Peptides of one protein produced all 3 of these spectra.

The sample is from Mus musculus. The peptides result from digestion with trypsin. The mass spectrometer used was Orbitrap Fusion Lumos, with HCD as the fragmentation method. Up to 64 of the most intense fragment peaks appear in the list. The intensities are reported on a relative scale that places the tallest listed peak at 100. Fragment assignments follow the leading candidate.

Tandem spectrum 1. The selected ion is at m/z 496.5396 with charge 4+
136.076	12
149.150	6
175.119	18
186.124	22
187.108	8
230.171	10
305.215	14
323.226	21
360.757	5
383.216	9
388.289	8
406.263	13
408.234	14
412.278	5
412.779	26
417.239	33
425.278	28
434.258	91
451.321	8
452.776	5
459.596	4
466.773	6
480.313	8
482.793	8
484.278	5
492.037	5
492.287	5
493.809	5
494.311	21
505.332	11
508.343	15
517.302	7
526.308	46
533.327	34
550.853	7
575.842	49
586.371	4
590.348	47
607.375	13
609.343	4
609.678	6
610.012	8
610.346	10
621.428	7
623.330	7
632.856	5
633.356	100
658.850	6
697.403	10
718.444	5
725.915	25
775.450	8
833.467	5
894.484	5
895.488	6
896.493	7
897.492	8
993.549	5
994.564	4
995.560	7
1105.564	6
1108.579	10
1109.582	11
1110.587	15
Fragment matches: 175.119 [y1] | 360.757 [y3^2] | 425.278 [y4^2] | 482.793 [y5^2] | 526.308 [y6^2] | 575.842 [y7^2] | 633.356 [y8^2] | 718.444 [b4] | 833.467 [b5] | 417.239 [b5^2] | 466.773 [b6^2] | 517.302 [y6-H2O^2] | 408.234 [b5-H2O^2] | 492.037 [precursor-H2O^4] | 492.287 [precursor-NH3^4] | 305.215 [tag ion]
Putative peptide: EVGK(+304.21)DVSDEK(+304.21)LR (very strong)

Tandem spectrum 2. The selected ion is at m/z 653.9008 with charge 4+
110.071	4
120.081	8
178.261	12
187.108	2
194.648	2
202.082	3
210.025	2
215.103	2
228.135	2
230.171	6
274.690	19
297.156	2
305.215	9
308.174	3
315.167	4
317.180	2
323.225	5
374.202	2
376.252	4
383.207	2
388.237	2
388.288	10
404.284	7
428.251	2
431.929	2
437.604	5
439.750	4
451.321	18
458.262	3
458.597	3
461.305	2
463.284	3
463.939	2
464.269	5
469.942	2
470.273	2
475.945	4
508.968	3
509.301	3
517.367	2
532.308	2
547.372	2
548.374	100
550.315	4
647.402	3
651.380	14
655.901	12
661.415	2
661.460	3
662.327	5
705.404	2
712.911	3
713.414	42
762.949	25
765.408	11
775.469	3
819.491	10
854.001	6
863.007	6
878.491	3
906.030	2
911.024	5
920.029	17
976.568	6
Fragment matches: 451.321 [y1] | 548.374 [y2] | 274.690 [y2^2] | 661.460 [y3] | 376.252 [b1] | 463.284 [b2] | 550.315 [b3] | 765.408 [b5] | 878.491 [b6] | 655.901 [b7^2] | 713.414 [b8^2] | 762.949 [b9^2] | 819.491 [b10^2] | 863.007 [b11^2] | 920.029 [b12^2] | 976.568 [b13^2] | 532.308 [b3-H2O] | 854.001 [b11-H2O^2] | 911.024 [b12-H2O^2] | 187.108 [internal DV-CO] | 202.082 [internal SN] | 215.103 [internal DV] | 228.135 [internal NL] | 297.156 [internal LSN-H2O] | 315.167 [internal LSN] | 428.251 [internal LSNL] | 647.402 [internal K(+304.21)DV] | 775.469 [internal NLK(+304.21)D] | 305.215 [tag ion]
Putative peptide: (+304.21)-ASSTNLK(+304.21)DVLSNLIPK(+304.21) (very strong)

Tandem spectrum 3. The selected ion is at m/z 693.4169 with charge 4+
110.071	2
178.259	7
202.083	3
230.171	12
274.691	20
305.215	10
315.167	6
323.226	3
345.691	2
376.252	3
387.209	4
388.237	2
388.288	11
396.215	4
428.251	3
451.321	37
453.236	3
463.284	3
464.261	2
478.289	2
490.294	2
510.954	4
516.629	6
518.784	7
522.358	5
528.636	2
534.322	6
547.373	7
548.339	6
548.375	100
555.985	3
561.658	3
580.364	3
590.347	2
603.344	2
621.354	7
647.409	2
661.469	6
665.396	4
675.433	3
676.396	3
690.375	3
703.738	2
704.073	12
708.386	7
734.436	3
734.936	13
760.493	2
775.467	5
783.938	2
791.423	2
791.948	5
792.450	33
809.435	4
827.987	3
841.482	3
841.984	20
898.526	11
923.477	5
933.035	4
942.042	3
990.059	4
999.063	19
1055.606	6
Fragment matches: 451.321 [y1] | 548.375 [y2] | 274.691 [y2^2] | 376.252 [b1] | 463.284 [b2] | 534.322 [b3] | 621.354 [b4] | 708.386 [b5] | 809.435 [b6] | 923.477 [b7] | 734.936 [b9^2] | 792.450 [b10^2] | 841.984 [b11^2] | 898.526 [b12^2] | 942.042 [b13^2] | 999.063 [b14^2] | 1055.606 [b15^2] | 603.344 [b4-H2O] | 690.375 [b5-H2O] | 791.423 [b6-H2O] | 783.938 [b10-NH3^2] | 933.035 [b13-H2O^2] | 990.059 [b14-H2O^2] | 202.083 [internal SN] | 315.167 [internal LSN] | 428.251 [internal LSNL] | 548.339 [internal K(+304.21)D] | 647.409 [internal K(+304.21)DV] | 760.493 [internal LK(+304.21)DV] | 775.467 [internal NLK(+304.21)D] | 305.215 [tag ion]
Putative peptide: (+304.21)-ASASSTNLK(+304.21)DVLSNLIPK(+304.21) (very strong)

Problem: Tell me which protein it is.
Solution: Citrate synthase, mitochondrial (Cs, Q9CZU6).

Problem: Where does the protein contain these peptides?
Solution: ASASSTNLKDVLSNLIPK (26-43), ASSTNLKDVLSNLIPK (28-43), EVGKDVSDEKLR (318-329).

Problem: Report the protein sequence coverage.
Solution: The peptides include 30 of the 464 residues of the protein (6%).